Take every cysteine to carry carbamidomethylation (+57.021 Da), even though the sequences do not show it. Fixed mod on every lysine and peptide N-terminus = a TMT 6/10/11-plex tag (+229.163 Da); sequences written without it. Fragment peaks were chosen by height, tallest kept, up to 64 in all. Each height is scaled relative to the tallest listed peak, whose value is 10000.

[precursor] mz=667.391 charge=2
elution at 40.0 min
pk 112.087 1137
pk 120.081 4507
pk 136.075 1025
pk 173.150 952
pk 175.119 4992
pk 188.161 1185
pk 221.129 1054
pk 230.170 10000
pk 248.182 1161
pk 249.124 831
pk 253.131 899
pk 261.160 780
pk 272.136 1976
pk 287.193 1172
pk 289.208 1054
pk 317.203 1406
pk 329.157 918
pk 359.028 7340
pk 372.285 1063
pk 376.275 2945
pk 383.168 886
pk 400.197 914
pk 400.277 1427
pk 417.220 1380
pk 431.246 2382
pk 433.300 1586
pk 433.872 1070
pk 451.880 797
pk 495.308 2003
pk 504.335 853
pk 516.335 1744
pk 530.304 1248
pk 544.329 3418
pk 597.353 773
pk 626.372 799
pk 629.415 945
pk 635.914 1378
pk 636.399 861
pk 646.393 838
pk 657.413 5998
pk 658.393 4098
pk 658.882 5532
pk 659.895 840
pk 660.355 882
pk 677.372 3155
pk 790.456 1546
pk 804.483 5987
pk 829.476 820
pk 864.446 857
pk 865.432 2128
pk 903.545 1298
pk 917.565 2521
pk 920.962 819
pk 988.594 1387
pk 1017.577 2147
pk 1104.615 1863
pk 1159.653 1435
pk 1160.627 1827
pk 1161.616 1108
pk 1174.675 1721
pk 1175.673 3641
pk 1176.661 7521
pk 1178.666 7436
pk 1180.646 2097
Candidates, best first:
- SNLIFLAGNR 99%
Chemical formula: C57[13C]4H101N16[15N]O16
Bonds covered: 8 of 9
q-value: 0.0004
Annotation: R-NH3 immonium = 112.087 | F immonium = 120.081 | y1 = 175.119 | whole tag = 230.170 | internal IF = 261.160 | y2-NH3 = 272.136 | a1 = 289.208 | b1 = 317.203 | y3-NH3 = 329.157 | y4-NH3 = 400.197 | y4 = 417.220 | b2 = 431.246 | a3 = 516.335 | y5 = 530.304 | b3 = 544.329 | a4 = 629.415 | b4 = 657.413 | precursor-H2O²⁺ = 658.393 | precursor-NH3²⁺ = 658.882 | y6 = 677.372 | y7 = 790.456 | b5 = 804.483 | y8 = 903.545 | b6 = 917.565 | b7 = 988.594 | y9 = 1017.577

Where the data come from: Sampled organism(s): Mus musculus. Recorded for this sample: material: brain; tmt mix: wobbler and wild type; fraction: 5. Proteolysis: trypsin. Instrument for these spectra: Q Exactive.